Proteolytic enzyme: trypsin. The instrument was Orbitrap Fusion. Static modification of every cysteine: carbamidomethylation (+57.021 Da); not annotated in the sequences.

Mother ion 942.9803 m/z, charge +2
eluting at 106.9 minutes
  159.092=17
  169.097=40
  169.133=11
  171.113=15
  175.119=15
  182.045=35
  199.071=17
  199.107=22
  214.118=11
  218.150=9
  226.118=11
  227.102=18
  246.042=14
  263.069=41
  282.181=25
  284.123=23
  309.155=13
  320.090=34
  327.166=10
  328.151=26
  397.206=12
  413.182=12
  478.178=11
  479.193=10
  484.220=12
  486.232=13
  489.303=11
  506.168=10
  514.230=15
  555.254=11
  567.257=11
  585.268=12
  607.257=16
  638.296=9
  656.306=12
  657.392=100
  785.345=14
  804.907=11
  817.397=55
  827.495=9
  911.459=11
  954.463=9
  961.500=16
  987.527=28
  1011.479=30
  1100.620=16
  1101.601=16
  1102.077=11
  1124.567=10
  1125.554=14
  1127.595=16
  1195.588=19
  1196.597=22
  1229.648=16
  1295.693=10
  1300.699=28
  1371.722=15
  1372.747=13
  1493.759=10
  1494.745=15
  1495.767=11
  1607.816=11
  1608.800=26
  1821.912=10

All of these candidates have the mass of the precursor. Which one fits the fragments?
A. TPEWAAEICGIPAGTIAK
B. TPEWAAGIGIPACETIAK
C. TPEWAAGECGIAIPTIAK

A
b and y ions matched: 15 for A, 9 for B and 9 for C.

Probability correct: 99%
Fragment annotation: {"218.150": "y2", "489.303": "y5", "657.392": "y7", "827.495": "y9", "987.527": "y10", "1100.620": "y11", "1229.648": "y12", "1300.699": "y13", "1371.722": "y14", "199.107": "b2", "328.151": "b3", "514.230": "b4", "585.268": "b5", "656.306": "b6", "785.345": "b7", "567.257": "b5-H2O", "638.296": "b6-H2O", "171.113": "a2", "486.232": "a4", "226.118": "int. PAG", "282.181": "int. IPA", "327.166": "int. PAGT", "413.182": "int. PEW", "484.220": "int. PEWA", "555.254": "int. PEWAA", "159.092": "imm(W)"}